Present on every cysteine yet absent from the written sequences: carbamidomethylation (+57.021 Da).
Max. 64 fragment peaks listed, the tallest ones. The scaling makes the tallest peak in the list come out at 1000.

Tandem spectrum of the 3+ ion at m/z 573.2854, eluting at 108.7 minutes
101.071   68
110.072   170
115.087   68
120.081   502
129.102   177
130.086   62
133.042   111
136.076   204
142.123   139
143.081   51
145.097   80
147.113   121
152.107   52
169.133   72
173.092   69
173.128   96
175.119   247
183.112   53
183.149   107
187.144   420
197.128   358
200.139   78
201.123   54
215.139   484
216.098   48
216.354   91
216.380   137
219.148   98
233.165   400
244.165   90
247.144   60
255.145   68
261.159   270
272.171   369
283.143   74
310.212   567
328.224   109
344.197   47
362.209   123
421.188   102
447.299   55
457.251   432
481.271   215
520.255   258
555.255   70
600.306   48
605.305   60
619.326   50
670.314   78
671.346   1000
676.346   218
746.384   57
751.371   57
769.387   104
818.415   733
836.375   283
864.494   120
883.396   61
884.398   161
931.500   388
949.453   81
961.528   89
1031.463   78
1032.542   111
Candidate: TAGPQSQVLCGVVMDR
Conf.: 90%
Other possibilities: none
Elemental formula: C70H120N22O24S2; Share of listed intensity explained: 16%; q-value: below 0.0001; Observed mass: 1716.834 Da
Identified fragments: 836.375 (y7) | 520.255 (y4) | 175.119 (y1) | 676.346 (y6) | 133.042 (imm(C(cam))) | 769.387 (b8) | 421.188 (y3) | 949.453 (y8) | 145.097 (a2) | 670.314 (b7) | 173.092 (b2) | 101.071 (imm(Q)) | 751.371 (b8-H2O) | 619.326 (y5)

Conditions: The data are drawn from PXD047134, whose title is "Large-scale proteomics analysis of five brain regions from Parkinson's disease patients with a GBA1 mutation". Organism(s): Homo sapiens. Sample conditions: material: brain tissue; clinical group: idiopathic Parkinson's disease. The protein sample was treated with trypsin for digestion. Instrument = Q Exactive HF; fragmentation = HCD.